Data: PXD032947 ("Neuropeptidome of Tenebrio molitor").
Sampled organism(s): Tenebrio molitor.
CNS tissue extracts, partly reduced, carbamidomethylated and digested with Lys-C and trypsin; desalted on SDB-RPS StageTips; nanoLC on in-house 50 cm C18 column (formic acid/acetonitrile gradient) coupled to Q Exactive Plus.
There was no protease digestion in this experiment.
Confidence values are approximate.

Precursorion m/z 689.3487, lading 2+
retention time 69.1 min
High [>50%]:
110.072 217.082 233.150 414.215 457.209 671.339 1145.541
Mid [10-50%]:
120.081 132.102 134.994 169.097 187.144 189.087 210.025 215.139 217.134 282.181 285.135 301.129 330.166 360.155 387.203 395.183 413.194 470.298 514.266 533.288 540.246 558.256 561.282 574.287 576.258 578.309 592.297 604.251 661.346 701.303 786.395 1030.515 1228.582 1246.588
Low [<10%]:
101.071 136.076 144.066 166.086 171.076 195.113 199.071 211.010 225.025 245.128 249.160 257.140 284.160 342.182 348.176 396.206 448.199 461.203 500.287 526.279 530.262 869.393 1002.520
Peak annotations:
y1+	132.10
y2+	233.15
y3+	348.18
y5+	592.30
b3+	414.22
b4+	561.28
b6+	786.40
b8+	1030.52
b9+	1145.54
b10+	1246.59
y2-H2O+	215.14
y3-H2O+	330.17
y5-H2O+	574.29
b3-H2O+	396.21
b10-H2O+	1228.58
a2+	249.16
a4+	533.29
a8+	1002.52
internal DT-CO	189.09
internal PP	195.11
internal DT-H2O	199.07
internal DT	217.08
internal PF-CO	217.13
internal PF	245.13
internal HF-CO	257.14
internal HF	285.14
internal YH	301.13
internal PPF	342.18
internal PFD	360.16
internal HFQ	413.19
internal YHF	448.20
internal PPFD	457.21
internal PFDT	461.20
internal PPFDT	558.26
internal YHFQ	576.26
Q immonium	101.07
H immonium	110.07
F immonium	120.08
Y immonium	136.08
ID: IYHFQPPFDTL (99%)
Mods: none | Monoisotopic mass: 1376.6765 Da | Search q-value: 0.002 | From protein: Basement membrane-specific heparan sulfate proteoglycan core protein (GEV33_012193, A0A8J6HA11) | Taxon: Tenebrio molitor | Measured neutral mass: 1376.683 Da